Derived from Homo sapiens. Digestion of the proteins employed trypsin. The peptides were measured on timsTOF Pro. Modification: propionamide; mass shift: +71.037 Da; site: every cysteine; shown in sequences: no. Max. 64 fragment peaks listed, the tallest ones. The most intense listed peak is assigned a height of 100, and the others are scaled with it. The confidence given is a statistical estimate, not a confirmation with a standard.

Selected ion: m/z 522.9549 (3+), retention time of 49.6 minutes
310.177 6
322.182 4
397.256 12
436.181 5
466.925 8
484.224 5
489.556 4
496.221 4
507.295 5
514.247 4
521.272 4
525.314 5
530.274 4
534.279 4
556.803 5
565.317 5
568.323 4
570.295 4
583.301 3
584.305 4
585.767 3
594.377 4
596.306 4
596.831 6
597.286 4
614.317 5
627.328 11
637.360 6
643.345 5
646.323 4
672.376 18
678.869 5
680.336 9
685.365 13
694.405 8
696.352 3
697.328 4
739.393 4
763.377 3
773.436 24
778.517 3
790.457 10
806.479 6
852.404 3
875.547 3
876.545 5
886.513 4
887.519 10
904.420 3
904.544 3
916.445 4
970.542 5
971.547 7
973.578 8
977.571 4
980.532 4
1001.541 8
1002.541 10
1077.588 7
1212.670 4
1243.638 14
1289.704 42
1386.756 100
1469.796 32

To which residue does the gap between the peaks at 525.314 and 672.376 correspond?
Here the gap is 147.062, a match for phenylalanine (F) with its residue mass of 147.068.

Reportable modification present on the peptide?
Yes, modified as follows: cyclisation to pyroglutamate on the N-terminus.

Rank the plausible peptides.
- (-17.03)-QVLNQDLTFQHIK: firm

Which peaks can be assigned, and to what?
{"397.256": "y3", "525.314": "y4", "672.376": "y5", "678.869": "y11(2+)", "773.436": "y6", "886.513": "y7", "1001.541": "y8", "1002.541": "y8 13C", "1243.638": "y10"}